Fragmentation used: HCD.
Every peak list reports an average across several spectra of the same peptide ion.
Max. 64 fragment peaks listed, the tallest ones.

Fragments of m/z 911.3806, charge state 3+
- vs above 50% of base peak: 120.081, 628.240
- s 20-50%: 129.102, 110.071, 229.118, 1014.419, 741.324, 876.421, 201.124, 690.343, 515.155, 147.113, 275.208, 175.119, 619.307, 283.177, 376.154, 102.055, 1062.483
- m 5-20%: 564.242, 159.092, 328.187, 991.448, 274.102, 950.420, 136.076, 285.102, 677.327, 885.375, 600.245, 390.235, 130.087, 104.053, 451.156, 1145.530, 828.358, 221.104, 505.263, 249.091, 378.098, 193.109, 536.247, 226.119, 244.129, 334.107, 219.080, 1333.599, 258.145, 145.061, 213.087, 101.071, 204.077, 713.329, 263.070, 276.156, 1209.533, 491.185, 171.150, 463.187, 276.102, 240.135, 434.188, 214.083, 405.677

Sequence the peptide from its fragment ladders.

Neutral mass 2731.120 Da (precursor m/z 911.3806, 3+).

From the C-terminus, the y series, with water plus one proton (19.018) as its origin:
y1 147.113: +128.095 = K
y2 275.208: +128.095 = K
y3 390.235: +115.027 = D
y4 505.263: +115.028 = D
y5 619.307: +114.044 = N
y6 690.343: +71.036 = A
y7 876.421: +186.078 = W
y8 991.448: +115.027 = D
y9 1062.483: +71.035 = A
y10 1209.533: +147.050 = M(+15.99)
Whole peptide (MH+) minus the last y ion: 1522.59 = a gap of unknown composition

b series, read from the N-terminus, starting from a proton (1.007):
b2 285.102: +284.095 = a gap consistent with H + M(+15.99)
b4 515.155: +230.053 = tentatively D + D
b5 628.240: +113.085 = L/I
b6 741.324: +113.084 = L/I
b7 828.358: +87.034 = S
b8 885.375: +57.017 = G
b9 1014.419: +129.044 = E

Given the precursor mass, the b ion at 1014.419 and the y ion at 1209.533 break bonds that are 509.18 apart: a gap of unknown composition

Sequence with mass gaps: [gap 284.095][gap 230.053]LLSGE[gap 509.18]M[Oxidation]ADWANDDKK. Read L as L or I.

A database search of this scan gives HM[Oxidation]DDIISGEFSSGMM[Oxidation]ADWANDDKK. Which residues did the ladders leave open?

- HM[Oxidation]: calculated 284.094, observed 284.095
- DD: calculated 230.054, observed 230.053
- FSSGM: calculated 509.194, observed 509.18
Total: 2731.120 Da calculated, 2731.120 Da from the precursor.

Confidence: 85%
Also possible: HM[Oxidation]DDIISGEFSSGM[Oxidation]MADWANDDKK [15%]
Annotation under the best match: 102.055 is immonium E | 104.053 is immonium M | 110.071 is immonium H | 120.081 is immonium F | 129.102 is y1-H2O | 130.087 is y1-NH3 | 145.061 is int(SG) | 147.113 is y1 | 159.092 is immonium W | 201.124 is int(IS) | 219.080 is int(M[Oxidation]A) | 221.104 is b2-CH4SO | 229.118 is int(DI) | 240.135 is int(ISG-H2O) | 244.129 is y4-H2O^2 | 258.145 is int(ISG) | 263.070 is int(M[Oxidation]D) | 274.102 is int(SGE) | 275.208 is y2 | 276.102 is int(SGM) | 285.102 is b2 | 334.107 is int(M[Oxidation]AD) | 378.098 is int(M[Oxidation]DD) | 390.235 is y3 | 405.677 is b7-H2O^2 | 434.188 is b8-H2O^2 | 451.156 is b4-CH4SO | 491.185 is int(M[Oxidation]DDI) | 505.263 is y4 | 515.155 is b4 | 564.242 is b5-CH4SO | 600.245 is a5 | 619.307 is y5 | 628.240 is b5 | 677.327 is b6-CH4SO | 690.343 is y6 | 713.329 is a6 | 741.324 is b6 | 828.358 is b7 | 876.421 is y7 | 885.375 is b8 | 950.420 is b9-CH4SO | 991.448 is y8 | 1014.419 is b9 | 1062.483 is y9 | 1145.530 is y10-CH4SO | 1209.533 is y10 | 1333.599 is y12-CH4SO